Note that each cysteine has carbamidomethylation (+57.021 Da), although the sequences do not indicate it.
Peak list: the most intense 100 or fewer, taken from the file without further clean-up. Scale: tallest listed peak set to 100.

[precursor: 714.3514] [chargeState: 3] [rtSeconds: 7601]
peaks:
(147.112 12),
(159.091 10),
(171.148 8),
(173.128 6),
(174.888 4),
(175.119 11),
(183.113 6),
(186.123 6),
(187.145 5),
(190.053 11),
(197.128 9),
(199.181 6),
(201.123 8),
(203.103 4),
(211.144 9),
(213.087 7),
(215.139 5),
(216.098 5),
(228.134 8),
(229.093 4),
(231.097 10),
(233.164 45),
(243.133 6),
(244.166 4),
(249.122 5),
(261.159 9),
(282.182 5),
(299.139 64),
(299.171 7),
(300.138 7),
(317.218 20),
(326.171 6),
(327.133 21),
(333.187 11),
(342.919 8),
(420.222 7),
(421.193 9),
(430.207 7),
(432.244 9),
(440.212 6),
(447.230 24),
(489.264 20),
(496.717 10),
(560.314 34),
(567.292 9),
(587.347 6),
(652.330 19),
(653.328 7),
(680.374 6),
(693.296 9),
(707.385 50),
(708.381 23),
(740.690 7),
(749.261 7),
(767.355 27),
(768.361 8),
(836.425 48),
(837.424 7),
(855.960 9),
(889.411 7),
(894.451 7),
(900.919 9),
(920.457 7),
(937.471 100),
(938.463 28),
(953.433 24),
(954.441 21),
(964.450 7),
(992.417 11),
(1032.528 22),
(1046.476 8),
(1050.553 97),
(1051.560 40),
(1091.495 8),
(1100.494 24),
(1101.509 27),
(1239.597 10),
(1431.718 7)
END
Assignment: FICASNANNVLTEFINTGR
Match confidence: near certain, 99%
PTMs: only the fixed ones; Molecular formula: C92H145N27O30S; Intensity explained: 51%; From protein: Threonine synthase-like 1 (MEDL_45756, A0A8S3THS4); Protein positions: 112-130; Measured neutral mass: 2140.032 Da; Order not fixed by the main ion series: F1-I2, A4-N6, A7-N9, T17-G18
Assignments: 175.119: y1 +R | 333.187: y3 +TG | 447.230: y4 +N | 560.314: y5 +I | 707.385: y6 +F | 836.425: y7 +E | 937.471: y8 +T | 1050.553: y9 +L | 261.159: b2 +FI | 421.193: b3 +C | 693.296: b6 +ASN | 992.417: b9 +ANN | 1091.495: b10 +V | 430.207: y4-NH3 | 920.457: y8-NH3 | 1032.528: y9-H2O | 1431.718: y13-NH3 | 233.164: a2 | 187.145: int. LT-CO | 197.128: int. LT-H2O | 203.103: int. TE-CO | 213.087: int. TE-H2O | 215.139: int. LT | 216.098: int. NT | 228.134: int. IN | 229.093: int. NN | 231.097: int. TE | 837.424: y7 isotope | 1051.560: y9 isotope

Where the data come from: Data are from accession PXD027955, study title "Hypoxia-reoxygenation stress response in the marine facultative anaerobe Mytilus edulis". Species of origin: Mytilus edulis. Sample details: material: digestive gland mitochondria; extract: phosphoprotein enrichment; treatment: hypoxia-reoxygenation (10 min anoxia, 15 min reoxygenation). Proteolysis was carried out with trypsin. The experiment used Q Exactive as its mass spectrometer.